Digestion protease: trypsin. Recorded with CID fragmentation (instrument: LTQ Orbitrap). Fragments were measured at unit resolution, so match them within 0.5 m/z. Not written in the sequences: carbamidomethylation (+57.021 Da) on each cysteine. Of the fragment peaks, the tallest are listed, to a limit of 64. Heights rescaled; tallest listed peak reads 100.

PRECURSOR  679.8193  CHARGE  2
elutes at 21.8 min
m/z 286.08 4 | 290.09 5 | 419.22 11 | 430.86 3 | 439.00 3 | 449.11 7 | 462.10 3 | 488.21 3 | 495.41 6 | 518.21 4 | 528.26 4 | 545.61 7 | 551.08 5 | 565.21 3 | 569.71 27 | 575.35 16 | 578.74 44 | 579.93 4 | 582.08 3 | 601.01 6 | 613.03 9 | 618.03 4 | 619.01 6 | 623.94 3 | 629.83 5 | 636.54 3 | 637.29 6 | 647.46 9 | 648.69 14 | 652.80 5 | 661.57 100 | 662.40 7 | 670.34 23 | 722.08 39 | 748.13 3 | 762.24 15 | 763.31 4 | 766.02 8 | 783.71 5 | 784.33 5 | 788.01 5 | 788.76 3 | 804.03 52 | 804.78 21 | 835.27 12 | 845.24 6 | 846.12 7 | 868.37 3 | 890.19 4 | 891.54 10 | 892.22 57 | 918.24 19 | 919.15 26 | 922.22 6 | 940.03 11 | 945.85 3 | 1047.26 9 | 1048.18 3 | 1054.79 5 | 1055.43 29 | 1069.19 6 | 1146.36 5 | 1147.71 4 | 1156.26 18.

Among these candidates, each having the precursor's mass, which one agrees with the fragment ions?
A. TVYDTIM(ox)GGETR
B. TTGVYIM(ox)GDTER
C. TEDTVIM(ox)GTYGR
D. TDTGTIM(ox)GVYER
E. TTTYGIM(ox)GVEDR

Pick E, TTTYGIM(ox)GVEDR.

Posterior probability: 99%
Peaks accounted for:
y8+: 892.22
y10++: 578.74
y6+: 722.08
y9+: 1055.43
y10-H2O++: 569.71
y10+: 1156.26
y5+: 575.35
y7+: 835.27
y3+: 419.22
b4-H2O+: 449.11
b10+: 1069.19
b9-H2O+: 922.22
b6+: 637.29
b6-H2O+: 619.01
y2+: 290.09
b7+: 784.33
b3-H2O+: 286.08
y4+: 518.21
a4+: 439.00